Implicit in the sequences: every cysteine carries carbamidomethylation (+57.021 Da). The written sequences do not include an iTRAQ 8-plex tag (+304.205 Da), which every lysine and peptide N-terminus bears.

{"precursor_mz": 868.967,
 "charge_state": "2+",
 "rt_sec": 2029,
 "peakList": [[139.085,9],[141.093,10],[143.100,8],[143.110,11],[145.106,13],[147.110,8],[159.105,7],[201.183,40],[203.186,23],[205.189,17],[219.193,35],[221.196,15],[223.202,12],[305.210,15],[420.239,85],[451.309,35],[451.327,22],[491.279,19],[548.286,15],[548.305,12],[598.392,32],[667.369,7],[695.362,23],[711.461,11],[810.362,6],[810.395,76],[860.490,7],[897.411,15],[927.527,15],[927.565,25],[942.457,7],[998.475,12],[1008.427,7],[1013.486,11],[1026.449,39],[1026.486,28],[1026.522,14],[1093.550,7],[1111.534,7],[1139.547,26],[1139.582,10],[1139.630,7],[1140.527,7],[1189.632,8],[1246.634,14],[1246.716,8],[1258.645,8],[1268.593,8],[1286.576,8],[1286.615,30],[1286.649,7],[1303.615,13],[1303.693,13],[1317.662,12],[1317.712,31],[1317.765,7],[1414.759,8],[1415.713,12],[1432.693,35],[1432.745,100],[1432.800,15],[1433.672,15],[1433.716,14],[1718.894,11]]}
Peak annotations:
| m/z | ion |
|---|---|
| 420.239 | b1 |
| 810.395 | b5 |
| 598.392 | y2 |
| 1317.712 | y9 |
| 1286.615 | b9 |
| 1026.486 | b7 |
| 1139.547 | b8 |
| 695.362 | b4 |
| 451.327 | y1 |
| 491.279 | b2 |
| 897.411 | b6 |
| 927.527 | y5 |
| 305.210 | intact tag |
| 548.305 | b3 |
| 998.475 | a7 |
| 711.461 | y3 |
| 1189.632 | y7 |
| 1268.593 | b9-18 |
| 667.369 | a4 |
Rank 1: DAGFDSEIFK
Confidence: confident
PTMs: only the fixed ones
Elemental formula: C65[13C]14H121N17[15N]2O24
Backbone bonds with an ion: 9 of 9
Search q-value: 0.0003
Protein: Myomesin 3 (MYOM3, A0ABI7YN94)
Residues: 255-264
Protein's organism: Felis catus
Order taken from the database: none

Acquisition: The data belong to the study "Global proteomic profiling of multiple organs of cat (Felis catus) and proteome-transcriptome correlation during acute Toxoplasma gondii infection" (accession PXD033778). Sample source (organism): Felis catus. Cats were orally infected with Toxoplasma gondii PRU cysts or given PBS, and six organs were harvested on day 7 post-infection. iTRAQ 8-plex proteomics compared infected and control cats in each organ. The sample: time: 7 days post-infection. The protease here was trypsin. Source instrument: TripleTOF 5600.